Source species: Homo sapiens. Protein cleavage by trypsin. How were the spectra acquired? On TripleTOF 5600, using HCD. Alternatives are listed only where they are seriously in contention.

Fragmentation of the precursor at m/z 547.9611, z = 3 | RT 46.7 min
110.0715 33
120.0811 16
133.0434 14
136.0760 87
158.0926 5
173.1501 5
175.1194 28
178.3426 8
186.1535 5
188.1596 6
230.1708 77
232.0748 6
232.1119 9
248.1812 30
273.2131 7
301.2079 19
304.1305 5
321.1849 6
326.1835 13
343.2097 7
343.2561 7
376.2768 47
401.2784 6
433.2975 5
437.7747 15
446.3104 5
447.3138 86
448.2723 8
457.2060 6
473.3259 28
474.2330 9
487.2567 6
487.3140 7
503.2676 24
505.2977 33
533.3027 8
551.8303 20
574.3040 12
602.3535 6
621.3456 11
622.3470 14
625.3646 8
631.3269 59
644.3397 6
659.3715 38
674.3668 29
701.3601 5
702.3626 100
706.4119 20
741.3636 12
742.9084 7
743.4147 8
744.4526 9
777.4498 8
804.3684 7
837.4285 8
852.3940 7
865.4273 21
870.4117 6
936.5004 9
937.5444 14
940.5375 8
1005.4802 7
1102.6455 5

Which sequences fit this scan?
[TMT6plex]-ASDAGAYAC[Carbamidomethyl]VAK[TMT6plex] - 99%

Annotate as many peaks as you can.
- imm. C(cam), 133.0434
- imm. Y, 136.0760
- intact tag, 230.1708
- int AC[Carbamidomethyl], 232.0748
- a1, 273.2131
- b1, 301.2079
- y1, 376.2768
- y2, 447.3138
- b3, 503.2676
- b4, 574.3040
- b5, 631.3269
- a6, 674.3668
- b6, 702.3626
- y4, 706.4119
- y5, 777.4498
- a7, 837.4285
- b7, 865.4273

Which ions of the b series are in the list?
b1, b3, b4, b5, b6 and b7.

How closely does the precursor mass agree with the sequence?
The error is +1.0 ppm, given a calculated m/z of 547.9605.

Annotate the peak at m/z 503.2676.
The peak at m/z 503.2676 is the ion b3, which here means the first 3 residues (ASD), charge 1+.